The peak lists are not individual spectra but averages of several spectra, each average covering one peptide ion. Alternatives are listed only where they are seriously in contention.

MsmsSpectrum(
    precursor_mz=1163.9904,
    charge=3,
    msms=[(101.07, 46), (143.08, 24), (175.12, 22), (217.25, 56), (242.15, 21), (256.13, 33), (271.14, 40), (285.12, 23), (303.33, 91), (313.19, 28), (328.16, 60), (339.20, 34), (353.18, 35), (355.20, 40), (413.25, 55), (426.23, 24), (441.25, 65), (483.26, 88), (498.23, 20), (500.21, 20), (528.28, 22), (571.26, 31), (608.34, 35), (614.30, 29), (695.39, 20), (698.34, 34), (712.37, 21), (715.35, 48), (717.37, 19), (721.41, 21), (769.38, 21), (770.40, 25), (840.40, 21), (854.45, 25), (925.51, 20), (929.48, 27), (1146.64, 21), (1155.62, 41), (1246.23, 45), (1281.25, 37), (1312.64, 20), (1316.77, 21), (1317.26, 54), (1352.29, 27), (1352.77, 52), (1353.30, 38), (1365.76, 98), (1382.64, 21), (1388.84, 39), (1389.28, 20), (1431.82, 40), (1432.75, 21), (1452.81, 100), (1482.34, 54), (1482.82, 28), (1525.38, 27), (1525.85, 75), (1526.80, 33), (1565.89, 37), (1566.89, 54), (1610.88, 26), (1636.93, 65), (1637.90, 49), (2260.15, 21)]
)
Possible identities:
  AAQGLSTSAAAAGLIASVVTLAISPLSFLSIADKFK (probable)
Elemental formula: C159H265N39O48; Calculated mass: 3488.9494 Da; Matched intensity: 47%; Stretches of unproven order: T7-A9, A12-L21, P25-L26, S27-S30, A32-K36
Peak labels: immonium Q (101.07), b2 (143.08), int. AGL (242.15), b3 (271.14), int. AAGL (313.19), b4 (328.16), a5 (413.25), b5 (441.25), b6 (528.28), y5 (608.34), b8-H2O (698.34), y6 (721.41), b9-H2O (769.38), b10-H2O (840.40), b11 (929.48), y10 (1155.62), y25^2 (1281.25), y26^2 (1316.77), y26^2 13C (1317.26), y27^2 (1352.29), y12 (1365.76), y13 (1452.81), y31^2 (1525.38), y14 (1565.89), y14 13C (1566.89), y15 (1636.93), y15 13C (1637.90)

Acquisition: Sampled organism(s): Escherichia coli. Fragmentation by HCD.